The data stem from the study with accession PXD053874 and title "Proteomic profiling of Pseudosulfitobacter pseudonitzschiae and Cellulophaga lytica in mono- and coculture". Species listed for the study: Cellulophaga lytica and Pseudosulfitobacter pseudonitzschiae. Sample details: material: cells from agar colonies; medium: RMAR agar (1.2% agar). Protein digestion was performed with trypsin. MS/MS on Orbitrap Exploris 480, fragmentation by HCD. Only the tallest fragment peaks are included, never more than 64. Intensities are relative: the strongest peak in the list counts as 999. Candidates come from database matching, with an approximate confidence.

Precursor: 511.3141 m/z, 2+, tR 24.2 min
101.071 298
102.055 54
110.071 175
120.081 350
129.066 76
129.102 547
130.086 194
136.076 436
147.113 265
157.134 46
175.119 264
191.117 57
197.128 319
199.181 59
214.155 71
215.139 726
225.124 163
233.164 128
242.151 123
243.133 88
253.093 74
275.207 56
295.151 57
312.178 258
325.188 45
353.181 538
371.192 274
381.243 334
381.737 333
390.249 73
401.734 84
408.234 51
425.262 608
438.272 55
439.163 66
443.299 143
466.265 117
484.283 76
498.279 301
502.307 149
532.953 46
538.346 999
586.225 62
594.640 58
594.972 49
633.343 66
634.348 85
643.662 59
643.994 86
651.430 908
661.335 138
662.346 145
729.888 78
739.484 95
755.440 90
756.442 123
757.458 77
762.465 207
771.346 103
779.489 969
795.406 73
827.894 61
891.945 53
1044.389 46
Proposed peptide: EIQIILHR
Estimated confidence: 99%
Mods: none; Elemental formula: C46H80N14O12; Mass error: +5.5 ppm; Intensity explained: 59%; Bonds covered: 6 of 7; Species: Cellulophaga lytica; Observed mass: 1020.614 Da; Stretches of unproven order: E1-I2
Fragment annotation: 538.346 [y4]; 779.489 [y6]; 651.430 [y5]; 215.139 [a2]; 425.262 [y3]; 353.181 [b3-18]; 381.737 [y6-17^2]; 101.071 [immonium Q]; 371.192 [b3]; 175.119 [y1]; 312.178 [y2]; 762.465 [y6-17]; 110.071 [immonium H]; 225.124 [b2-18]; 502.307 [p-18^2]; 242.151 [IQ internal]; 466.265 [b4-18]; 243.133 [b2]; 390.249 [y6^2]; 214.155 [IQ-28 internal]; 295.151 [y2-17]; 102.055 [a1]; 408.234 [y3-17]